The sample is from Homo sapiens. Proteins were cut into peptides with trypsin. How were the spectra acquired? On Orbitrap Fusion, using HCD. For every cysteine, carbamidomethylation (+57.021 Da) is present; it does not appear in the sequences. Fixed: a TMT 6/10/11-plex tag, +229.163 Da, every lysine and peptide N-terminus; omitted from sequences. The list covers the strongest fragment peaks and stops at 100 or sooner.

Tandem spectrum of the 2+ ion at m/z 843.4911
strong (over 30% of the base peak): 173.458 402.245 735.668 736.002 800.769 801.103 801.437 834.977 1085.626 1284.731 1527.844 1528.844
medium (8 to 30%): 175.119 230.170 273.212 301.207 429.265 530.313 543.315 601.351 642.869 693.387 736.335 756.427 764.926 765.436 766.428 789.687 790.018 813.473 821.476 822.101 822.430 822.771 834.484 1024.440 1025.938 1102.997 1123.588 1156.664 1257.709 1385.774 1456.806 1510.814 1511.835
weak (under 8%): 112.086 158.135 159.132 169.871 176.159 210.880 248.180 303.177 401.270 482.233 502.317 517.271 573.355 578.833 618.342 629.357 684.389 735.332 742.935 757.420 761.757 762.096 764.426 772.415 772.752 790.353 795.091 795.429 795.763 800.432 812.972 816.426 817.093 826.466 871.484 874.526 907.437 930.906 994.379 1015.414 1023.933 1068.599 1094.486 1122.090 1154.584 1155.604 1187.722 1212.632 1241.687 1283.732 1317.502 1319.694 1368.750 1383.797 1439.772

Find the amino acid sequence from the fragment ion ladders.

The precursor sits at m/z 843.4911 with charge 2+, so the neutral mass is 1684.968 Da.

Starting from water plus a proton (19.018), the y series reads from the C-terminus:
y1 175.119: +156.101 = R
y2 303.177: +128.058 = Q
y3 402.245: +99.068 = V
y4 517.271: +115.026 = D
y5 874.526: +357.255 = K(+229.16)
y7 1085.626: +211.100 = possibly N + P
y8 1156.664: +71.038 = A
y9 1257.709: +101.045 = T
y10 1385.774: +128.065 = Q
Step from the final y ion to the whole peptide (MH+): 300.20 = A with the terminal +229.16

Starting from a proton (1.007), the b series reads from the N-terminus:
b1 301.207: +300.200 = A with the terminal +229.16
b2 429.265: +128.058 = Q
b3 530.313: +101.048 = T
b4 601.351: +71.038 = A
b(n) 1284.731: +683.380 = a gap of unknown composition
b(n) 1383.797: +99.066 = V
Gap between the last b ion and the whole peptide (MH+, less water): 284.17 = possibly Q + R

Putting the steps together: AQTA{211.100}KDVQR. This is not a full sequence.

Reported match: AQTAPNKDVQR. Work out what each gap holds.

- PN: calculated 211.096, observed 211.100
Whole peptide: calculated 1684.963 Da, measured 1684.968.

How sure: near certain
Peaks accounted for: 834.977 (precursor-NH3^2+); 402.245 (y3); 1085.626 (y7); 1284.731 (b8); 230.170 (tag ion); 601.351 (b4); 834.484 (precursor-H2O^2+); 175.119 (y1); 1257.709 (y9); 301.207 (b1); 530.313 (b3); 429.265 (b2); 1156.664 (y8); 1385.774 (y10); 756.427 (b10^2+); 642.869 (b8^2+); 273.212 (a1); 693.387 (y10^2+); 543.315 (y7^2+); 1068.599 (y7-NH3); 573.355 (a4); 1368.750 (y10-NH3); 1383.797 (b9); 578.833 (y8^2+); 629.357 (y9^2+); 502.317 (a3); 517.271 (y4); 112.086 (immonium R-NH3); 303.177 (y2); 874.526 (y5); 684.389 (y10-H2O^2+); 401.270 (a2)